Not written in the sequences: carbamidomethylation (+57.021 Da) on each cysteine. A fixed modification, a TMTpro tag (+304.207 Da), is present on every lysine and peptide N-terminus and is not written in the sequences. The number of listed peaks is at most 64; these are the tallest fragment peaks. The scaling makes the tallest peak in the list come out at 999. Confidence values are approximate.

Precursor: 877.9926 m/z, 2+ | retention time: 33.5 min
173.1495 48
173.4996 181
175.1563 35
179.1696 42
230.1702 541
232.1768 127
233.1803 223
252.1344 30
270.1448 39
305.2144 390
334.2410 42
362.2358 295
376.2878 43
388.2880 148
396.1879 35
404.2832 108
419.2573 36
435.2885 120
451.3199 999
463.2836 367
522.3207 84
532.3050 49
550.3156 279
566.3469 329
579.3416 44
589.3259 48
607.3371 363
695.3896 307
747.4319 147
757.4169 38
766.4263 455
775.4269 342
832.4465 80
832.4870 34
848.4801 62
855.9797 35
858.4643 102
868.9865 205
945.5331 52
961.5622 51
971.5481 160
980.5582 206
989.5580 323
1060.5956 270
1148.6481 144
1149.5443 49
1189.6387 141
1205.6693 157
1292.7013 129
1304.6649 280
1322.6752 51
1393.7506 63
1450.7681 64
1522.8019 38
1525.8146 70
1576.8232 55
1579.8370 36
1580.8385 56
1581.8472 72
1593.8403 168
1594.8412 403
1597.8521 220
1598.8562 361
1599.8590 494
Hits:
- GTSGPATLAEDK	0.99
Molecular formula: C63[13C]14H129N15[15N]4O26
Theoretical neutral mass: 1753.9707 Da
Protein: Tubby protein homolog (Tub, O88808)
Species: Rattus norvegicus
Neutral mass: 1753.971 Da
Stretches of unproven order: P5-A6, T7-L8
Peak annotations: internal PAT-H2O at 252.13, internal PAT at 270.14, tag ion at 305.21, a1 at 334.24, b1 at 362.24, a2 at 435.29, y1 at 451.32, b2 at 463.28, a3 at 522.32, b3-H2O at 532.31, b3 at 550.32, y2 at 566.35, a4 at 579.34, b4-H2O at 589.33, b4 at 607.34, y3 at 695.39, a6 at 747.43, b6-H2O at 757.42, y4 at 766.43, b6 at 775.43, b7-H2O at 858.46, precursor-H2O^2+ at 868.99, a8 at 961.56, b8-H2O at 971.55, y6 at 980.56, b8 at 989.56, b9 at 1060.60, y8 at 1148.65, b10 at 1189.64, y9 at 1205.67, y10 at 1292.70, b11 at 1304.66, y11 at 1393.75

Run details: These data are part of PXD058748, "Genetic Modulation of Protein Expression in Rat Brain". The biological material was derived from Rattus norvegicus. Conditions of this sample: material: whole brain. The protein sample was treated with trypsin for digestion. Fragmentation by HCD; spectra measured on Orbitrap Fusion.